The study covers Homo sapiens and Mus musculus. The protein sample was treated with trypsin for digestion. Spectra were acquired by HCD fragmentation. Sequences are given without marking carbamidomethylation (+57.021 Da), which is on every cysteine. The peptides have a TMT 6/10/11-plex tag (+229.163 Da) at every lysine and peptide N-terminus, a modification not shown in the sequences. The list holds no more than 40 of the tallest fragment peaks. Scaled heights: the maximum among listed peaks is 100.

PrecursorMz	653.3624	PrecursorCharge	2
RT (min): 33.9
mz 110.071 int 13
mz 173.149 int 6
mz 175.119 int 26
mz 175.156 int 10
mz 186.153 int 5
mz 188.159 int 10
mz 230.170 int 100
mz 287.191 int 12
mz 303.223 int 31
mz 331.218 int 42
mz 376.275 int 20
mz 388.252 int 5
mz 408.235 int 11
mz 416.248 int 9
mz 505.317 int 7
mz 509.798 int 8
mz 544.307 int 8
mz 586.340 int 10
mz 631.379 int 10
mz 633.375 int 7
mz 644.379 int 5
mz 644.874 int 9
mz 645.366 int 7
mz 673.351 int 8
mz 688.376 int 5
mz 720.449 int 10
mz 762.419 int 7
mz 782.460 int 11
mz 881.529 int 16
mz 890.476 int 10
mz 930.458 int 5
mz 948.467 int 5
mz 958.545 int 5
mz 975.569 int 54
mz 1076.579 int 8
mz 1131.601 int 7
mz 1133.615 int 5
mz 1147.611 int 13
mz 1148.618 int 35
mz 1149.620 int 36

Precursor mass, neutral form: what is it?
Taking the proton mass 1.00728 off the m/z and then multiplying by 2 gives 1304.710 Da.

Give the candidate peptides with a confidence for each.
#1 WQEGAEK [0.98]

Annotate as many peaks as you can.
376.28 (y1), 505.32 (y2), 633.38 (y4), 762.42 (y5), 890.48 (y6), 416.25 (b1), 544.31 (b2), 673.35 (b3), 930.46 (b6), 388.25 (a1), 230.17 (tag ion)

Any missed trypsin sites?
Count: 0.